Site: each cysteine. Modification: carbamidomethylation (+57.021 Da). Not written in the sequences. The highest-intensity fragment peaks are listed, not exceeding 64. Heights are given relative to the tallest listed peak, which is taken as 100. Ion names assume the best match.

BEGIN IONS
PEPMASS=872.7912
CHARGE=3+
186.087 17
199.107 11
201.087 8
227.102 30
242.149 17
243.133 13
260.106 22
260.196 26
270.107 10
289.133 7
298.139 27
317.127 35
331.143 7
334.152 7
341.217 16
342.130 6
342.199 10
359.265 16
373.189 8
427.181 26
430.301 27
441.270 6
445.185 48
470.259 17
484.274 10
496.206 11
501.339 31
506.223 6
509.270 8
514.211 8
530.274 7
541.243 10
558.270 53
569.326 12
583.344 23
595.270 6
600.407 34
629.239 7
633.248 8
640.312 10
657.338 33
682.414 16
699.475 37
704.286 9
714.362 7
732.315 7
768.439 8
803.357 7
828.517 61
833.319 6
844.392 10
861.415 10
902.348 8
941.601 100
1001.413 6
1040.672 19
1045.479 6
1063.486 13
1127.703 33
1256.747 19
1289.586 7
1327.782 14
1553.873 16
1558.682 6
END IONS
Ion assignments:
| m/z | ion |
|---|---|
| 941.60 | y9 |
| 828.52 | y8 |
| 558.27 | b5 |
| 445.19 | b4 |
| 699.48 | y7 |
| 317.13 | b3 |
| 600.41 | y6 |
| 657.34 | b6 |
| 1127.70 | y11 |
| 501.34 | y5 |
| 227.10 | internal PE |
| 298.14 | internal PEA |
| 430.30 | y4 |
| 427.18 | internal PEAE |
| 260.20 | y2 |
| 260.11 | internal MQ |
| 1256.75 | y12 |
| 1040.67 | y10 |
| 186.09 | b2 |
| 242.15 | internal QI |
| 359.27 | y3 |
| 1553.87 | y15 |
| 341.22 | internal QIV |
| 1327.78 | y13 |
| 1063.49 | b10 |
| 243.13 | internal LE |
| 199.11 | internal PE-CO |
| 541.24 | b5-NH3 |
| 844.39 | b8-NH3 |
| 342.20 | internal VLE |
| 640.31 | b6-NH3 |
| 373.19 | internal MQI |
| 768.44 | y15-H2O++ |
| 201.09 | internal EA |
| 514.21 | internal PEAES |
| 289.13 | a3 |
| 714.36 | b7 |
| 331.14 | internal AMQ |
| 530.27 | a5 |
| 1289.59 | b12 |
| 1558.68 | b15-H2O |
| 342.13 | internal DPE |
| 441.27 | internal VLEV |
| 1045.48 | b10-H2O |
Plausible peptides:
- NAMQIVGFSDPEAESVLEVVAAVLK (0.99)
Calculated monoisotopic mass: 2615.3517 Da; Explained intensity: 83%; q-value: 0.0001

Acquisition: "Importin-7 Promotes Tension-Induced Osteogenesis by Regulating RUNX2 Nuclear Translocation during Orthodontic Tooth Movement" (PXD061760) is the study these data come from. Material from Rattus norvegicus was analysed. Conditions of this sample: material: bone marrow mesenchymal stem cells (lysate); pull-down: anti-IPO7 antibody; extract: immunoprecipitate. Proteins were proteolysed with trypsin. Which instrument? Q Exactive. Fragment peaks have been charge-reduced to 1+ wherever their charge could be determined.